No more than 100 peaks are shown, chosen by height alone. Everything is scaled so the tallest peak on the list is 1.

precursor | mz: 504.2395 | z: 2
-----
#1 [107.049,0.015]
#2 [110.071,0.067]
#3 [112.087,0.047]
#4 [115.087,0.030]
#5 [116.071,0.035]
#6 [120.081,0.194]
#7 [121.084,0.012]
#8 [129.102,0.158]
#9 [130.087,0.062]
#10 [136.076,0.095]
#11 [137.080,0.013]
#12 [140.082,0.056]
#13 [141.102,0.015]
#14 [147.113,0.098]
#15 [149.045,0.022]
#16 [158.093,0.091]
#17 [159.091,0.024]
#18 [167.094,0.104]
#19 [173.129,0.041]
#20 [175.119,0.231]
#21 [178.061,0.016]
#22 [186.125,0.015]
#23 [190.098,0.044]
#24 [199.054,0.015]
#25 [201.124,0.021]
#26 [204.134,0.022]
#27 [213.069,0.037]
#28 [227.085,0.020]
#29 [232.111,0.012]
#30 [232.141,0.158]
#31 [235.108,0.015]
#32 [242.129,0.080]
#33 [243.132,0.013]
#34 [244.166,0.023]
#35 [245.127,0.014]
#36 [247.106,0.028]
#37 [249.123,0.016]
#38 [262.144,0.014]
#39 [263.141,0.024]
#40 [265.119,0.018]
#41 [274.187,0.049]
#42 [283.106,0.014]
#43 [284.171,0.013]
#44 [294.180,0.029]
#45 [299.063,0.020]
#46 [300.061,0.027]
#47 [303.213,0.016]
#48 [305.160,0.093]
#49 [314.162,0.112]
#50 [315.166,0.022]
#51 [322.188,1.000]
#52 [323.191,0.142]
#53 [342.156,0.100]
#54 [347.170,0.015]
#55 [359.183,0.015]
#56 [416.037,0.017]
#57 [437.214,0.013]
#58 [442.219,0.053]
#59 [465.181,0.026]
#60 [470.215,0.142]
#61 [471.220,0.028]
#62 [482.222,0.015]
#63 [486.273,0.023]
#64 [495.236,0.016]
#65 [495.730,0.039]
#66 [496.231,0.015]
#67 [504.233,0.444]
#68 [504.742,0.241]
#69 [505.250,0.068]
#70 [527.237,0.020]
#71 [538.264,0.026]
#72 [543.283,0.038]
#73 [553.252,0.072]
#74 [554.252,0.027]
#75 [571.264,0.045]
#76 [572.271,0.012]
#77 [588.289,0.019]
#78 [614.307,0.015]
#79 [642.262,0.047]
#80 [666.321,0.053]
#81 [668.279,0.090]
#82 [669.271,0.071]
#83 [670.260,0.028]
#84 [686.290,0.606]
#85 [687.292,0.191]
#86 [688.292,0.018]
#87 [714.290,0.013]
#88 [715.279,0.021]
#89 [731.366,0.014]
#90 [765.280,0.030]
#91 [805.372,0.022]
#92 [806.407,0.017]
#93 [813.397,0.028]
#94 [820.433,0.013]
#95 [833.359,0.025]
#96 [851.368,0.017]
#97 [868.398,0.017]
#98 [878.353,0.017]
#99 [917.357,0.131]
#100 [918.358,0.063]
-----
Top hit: H(+57.02)FQTDFR
Match confidence: 50%
Close rivals: (+57.02)-HFQTDFR (prob. 40%)
The fragments leave the site open.
Fragment matches for the first candidate: y1 at 175.119, y2 at 322.188, y3 at 437.214, y4 at 538.264, y5 at 666.321, y6 at 813.397, b2 at 342.156, b3 at 470.215, b4 at 571.264, b5 at 686.290, b6 at 833.359, y1-17 at 158.093, y2-17 at 305.160, b4-18 at 553.252, b5-18 at 668.279, a1 at 167.094, a2 at 314.162, a3 at 442.219, precursor-18(2+) at 495.236, precursor-17(2+) at 495.730, Imm-H at 110.071, Imm-R-17 at 112.087, Imm-F at 120.081, Imm-F 13C at 121.084, a2 13C at 315.166, y2 13C at 323.191, b3 13C at 471.220, precursor-17(2+) 13C at 496.231, b4-18 13C at 554.252, b4 13C at 572.271, b5 13C at 687.292, b5 13C2 at 688.292

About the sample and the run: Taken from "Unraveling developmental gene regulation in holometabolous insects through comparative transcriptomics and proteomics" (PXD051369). The sample was prepared from Bombyx mori. Conditions of this sample: material: whole animal; time: egg, freshly laid (white); stage: egg. Enzyme: trypsin. Acquired on Orbitrap Exploris 480 with HCD.